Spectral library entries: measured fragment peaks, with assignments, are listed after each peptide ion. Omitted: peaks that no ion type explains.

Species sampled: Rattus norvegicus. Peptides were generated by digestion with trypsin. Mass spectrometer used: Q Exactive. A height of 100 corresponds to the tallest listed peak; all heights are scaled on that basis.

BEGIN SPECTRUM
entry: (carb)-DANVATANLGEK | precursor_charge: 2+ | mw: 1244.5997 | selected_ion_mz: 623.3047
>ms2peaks
86.097/29 (immonium L/I)
131.045/15 (a1)
159.040/20 (b1)
186.087/20 (int(AN))
230.077/29 (b2)
326.109/13 (b3-H2O)
333.177/27 (y3)
344.120/47 (b3)
446.260/18 (y4)
560.301/13 (y5)
732.382/34 (y7)
803.425/100 (y8)
END SPECTRUM
How sure: strong, 90%